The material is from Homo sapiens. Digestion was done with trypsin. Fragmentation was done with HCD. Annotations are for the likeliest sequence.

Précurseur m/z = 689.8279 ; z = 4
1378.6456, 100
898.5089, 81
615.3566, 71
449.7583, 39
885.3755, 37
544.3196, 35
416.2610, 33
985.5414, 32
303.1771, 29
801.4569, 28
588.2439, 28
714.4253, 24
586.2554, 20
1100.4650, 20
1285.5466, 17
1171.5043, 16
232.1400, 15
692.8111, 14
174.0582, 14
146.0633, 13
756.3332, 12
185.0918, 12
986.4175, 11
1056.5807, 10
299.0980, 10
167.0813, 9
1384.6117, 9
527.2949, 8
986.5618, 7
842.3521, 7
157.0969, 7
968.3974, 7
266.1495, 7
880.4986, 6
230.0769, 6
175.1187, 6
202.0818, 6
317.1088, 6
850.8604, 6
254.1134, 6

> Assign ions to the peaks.
175.1187: y1 +R | 232.1400: y2 +G | 303.1771: y3 +A | 416.2610: y4 +L | 544.3196: y5 +Q | 615.3566: y6 +A | 714.4253: y7 +V | 801.4569: y8 +S | 898.5089: y9 +P | 449.7583: y9²⁺ | 985.5414: y10 +S | 1056.5807: y11 +A | 174.0582: b1 +[Acetyl]-M | 588.2439: b4 +EER | 756.3332: b6 +PA | 885.3755: b7 +E | 986.4175: b8 +T | 1100.4650: b9 +N | 1171.5043: b10 +A | 586.2554: b10²⁺ | 1285.5466: b11 +N | 1384.6117: b12 +V | 692.8111: b12²⁺ | 850.8604: b15²⁺ +DNS | 527.2949: y5-NH3 | 880.4986: y9-H2O | 842.3521: b15-NH3²⁺ | 146.0633: a1 | 1378.6456: parent²⁺ | 157.0969: internal-SP-CO | 167.0813: internal-SP-H2O | 185.0918: internal-SP | 202.0818: internal-NS | 230.0769: internal-DN | 299.0980: internal-DNS-H2O | 317.1088: internal-DNS

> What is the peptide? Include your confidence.
[Acetyl]-MEERPAETNANVDNSASPSVAQLAGR
P(correct): 99%

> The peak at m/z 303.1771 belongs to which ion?
m/z 303.1771 is y3: the last 3 residues (AGR), charge 1+.

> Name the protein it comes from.
CapZ-interacting protein (RCSD1, Q6JBY9), residues 1 to 26.

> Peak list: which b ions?
b1, b4, b6, b7, b8, b9, b10, b11, b12 and b15.